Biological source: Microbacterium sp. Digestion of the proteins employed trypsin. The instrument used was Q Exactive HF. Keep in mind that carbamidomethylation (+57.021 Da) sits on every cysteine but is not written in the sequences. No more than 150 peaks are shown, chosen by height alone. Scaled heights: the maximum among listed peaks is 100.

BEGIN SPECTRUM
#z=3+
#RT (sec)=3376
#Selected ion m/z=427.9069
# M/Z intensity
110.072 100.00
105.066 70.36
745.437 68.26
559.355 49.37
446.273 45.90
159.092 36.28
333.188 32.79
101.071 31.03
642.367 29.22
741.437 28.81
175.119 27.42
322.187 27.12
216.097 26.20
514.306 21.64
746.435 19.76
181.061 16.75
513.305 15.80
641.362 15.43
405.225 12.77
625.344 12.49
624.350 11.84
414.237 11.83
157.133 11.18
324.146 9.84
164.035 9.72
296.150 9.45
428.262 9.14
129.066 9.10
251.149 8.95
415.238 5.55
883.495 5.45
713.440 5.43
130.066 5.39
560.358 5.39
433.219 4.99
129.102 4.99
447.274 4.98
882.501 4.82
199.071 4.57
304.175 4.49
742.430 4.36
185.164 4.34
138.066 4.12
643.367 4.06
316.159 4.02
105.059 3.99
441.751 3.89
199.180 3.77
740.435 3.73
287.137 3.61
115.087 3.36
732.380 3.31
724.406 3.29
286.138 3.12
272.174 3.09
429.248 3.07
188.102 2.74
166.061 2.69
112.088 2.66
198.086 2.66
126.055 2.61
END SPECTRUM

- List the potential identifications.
  SQALHWLIGTR
Probability correct: 99%

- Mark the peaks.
  175.119 -> y1, 333.188 -> y3, 446.273 -> y4, 559.355 -> y5, 745.437 -> y6, 882.501 -> y7, 441.751 -> y7(2+), 216.097 -> b2, 287.137 -> b3, 316.159 -> y3-17, 428.262 -> y4-18, 198.086 -> b2-18, 199.071 -> b2-17, 188.102 -> a2, 251.149 -> int LH, 296.150 -> int HW-28, 322.187 -> int ALH, 324.146 -> int HW, 101.071 -> immonium Q, 110.072 -> immonium H, 112.088 -> immonium R-17, 159.092 -> immonium W, 447.274 -> y4+i, 560.358 -> y5+i, 746.435 -> y6+i

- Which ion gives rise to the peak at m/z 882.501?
  The signal at m/z 882.501 corresponds to y7, namely the last 7 residues (HWLIGTR), charge 1+.

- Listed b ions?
  b2 and b3.

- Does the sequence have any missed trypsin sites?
  None were missed.

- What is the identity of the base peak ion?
  Peak at m/z 110.072, assigned immonium H: the immonium ion of histidine.